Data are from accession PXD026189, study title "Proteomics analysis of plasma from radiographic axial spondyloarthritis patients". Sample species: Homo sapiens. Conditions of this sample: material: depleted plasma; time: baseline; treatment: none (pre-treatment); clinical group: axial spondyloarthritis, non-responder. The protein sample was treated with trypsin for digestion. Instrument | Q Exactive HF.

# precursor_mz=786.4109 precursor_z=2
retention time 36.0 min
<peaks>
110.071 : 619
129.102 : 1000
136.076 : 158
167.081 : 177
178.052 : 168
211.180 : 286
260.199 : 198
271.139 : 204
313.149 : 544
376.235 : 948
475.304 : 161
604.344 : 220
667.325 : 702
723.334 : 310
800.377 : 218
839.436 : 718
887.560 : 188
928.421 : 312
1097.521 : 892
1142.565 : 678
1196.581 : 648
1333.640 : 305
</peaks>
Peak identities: 839.436 y7, 1097.521 y9 +EE, 1196.581 y10 +V, 1333.640 y11 +H, 667.325 y11^2, 376.235 b3 +(+26)-LVH, 475.304 b4 +V, 604.344 b5 +E, 211.180 a2, 110.071 immonium H
Proposed sequence: (+26)-LVHVEEPHTETVR
Assignment confidence: very low, 35%
Next best: nothing close
Measured neutral mass: 1570.807 Da